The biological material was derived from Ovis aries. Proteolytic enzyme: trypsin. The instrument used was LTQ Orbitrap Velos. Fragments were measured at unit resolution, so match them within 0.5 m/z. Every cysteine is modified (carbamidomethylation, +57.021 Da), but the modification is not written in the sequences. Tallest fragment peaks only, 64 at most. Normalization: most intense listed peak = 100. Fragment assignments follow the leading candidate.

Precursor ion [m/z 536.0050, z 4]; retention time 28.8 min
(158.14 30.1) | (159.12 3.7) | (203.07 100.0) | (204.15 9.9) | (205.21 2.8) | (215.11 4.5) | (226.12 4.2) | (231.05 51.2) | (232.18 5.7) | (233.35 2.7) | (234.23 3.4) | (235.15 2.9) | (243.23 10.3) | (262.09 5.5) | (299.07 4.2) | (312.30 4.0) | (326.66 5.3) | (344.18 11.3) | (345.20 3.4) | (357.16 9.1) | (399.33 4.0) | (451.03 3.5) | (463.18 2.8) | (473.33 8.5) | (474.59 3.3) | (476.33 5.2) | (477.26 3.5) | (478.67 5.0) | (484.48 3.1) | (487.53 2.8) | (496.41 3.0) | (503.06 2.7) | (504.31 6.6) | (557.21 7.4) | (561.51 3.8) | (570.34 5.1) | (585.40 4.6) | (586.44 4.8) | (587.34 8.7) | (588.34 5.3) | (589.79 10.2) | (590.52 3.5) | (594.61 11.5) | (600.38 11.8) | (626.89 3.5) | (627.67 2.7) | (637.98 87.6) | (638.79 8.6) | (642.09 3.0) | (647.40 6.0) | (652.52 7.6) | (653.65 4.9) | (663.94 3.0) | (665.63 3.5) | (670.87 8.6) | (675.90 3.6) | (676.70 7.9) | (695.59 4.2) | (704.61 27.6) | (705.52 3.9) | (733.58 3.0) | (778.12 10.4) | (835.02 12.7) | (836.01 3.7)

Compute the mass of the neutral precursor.
A neutral mass of 2139.991 Da follows from (m/z − 1.00728) × 4.

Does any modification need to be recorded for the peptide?
Negative.

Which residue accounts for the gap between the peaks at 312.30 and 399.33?
The residue matching the gap of 87.03 is serine (S), residue mass 87.03.

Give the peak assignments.
312.30 y2 +HR, 399.33 y3 +S, 585.40 y5 +SV, 589.79 y11++, 647.40 y12++ +D, 675.90 y13++ +G, 704.61 y14++ +G, 778.12 y15++ +F, 835.02 y16++ +N, 600.38 y17+++ +E, 637.98 y18+++ +L, 670.87 y19+++ +V, 231.05 b2 +MV, 344.18 b3 +L, 473.33 b4 +E, 587.34 b5 +N, 158.14 y1-NH3, 203.07 a2

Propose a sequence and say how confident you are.
MVLENFGGDGHARGDSVSHR, probability 0.99